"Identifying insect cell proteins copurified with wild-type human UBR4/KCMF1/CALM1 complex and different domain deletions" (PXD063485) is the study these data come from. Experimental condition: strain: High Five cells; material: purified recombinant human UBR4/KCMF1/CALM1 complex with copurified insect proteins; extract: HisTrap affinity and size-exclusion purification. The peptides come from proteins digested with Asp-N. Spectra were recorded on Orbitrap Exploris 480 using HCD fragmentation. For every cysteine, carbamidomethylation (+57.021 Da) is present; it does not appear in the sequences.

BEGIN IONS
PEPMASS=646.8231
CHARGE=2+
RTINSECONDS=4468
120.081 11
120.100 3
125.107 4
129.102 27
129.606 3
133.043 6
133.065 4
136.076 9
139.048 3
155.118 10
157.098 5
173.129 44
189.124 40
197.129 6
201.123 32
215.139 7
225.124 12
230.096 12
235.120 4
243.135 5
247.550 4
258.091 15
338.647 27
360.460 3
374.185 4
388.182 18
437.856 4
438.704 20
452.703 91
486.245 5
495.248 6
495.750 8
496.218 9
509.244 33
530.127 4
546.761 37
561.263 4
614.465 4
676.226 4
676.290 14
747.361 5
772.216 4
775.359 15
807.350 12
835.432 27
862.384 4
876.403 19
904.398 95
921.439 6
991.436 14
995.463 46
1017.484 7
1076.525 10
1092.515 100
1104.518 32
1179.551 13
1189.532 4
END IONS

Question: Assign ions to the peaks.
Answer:
189.124 y2
835.432 y7
995.463 y8
1092.515 y9
546.761 y9++
1179.551 y10
201.123 b2
876.403 b7
438.704 b7++
1104.518 b9
173.129 a2
1076.525 a9
215.139 internal EL-CO
225.124 internal EL-H2O
230.096 internal PC-CO
243.135 internal EL
258.091 internal PC
561.263 internal PCFR
676.290 internal PCFRD
775.359 internal PCFRDV
120.081 F immonium
133.043 C(cam) immonium

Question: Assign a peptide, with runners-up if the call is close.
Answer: LSPCFRDVELG
Assignment confidence: probable

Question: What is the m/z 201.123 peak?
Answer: Peak at m/z 201.123, assigned b2: the first 2 residues (LS), charge 1+.

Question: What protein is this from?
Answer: Small ribosomal subunit protein uS17 (LOC113499276, A0A7E5W4F0), residues 111 to 121.

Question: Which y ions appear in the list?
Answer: y2, y7, y8, y9 and y10.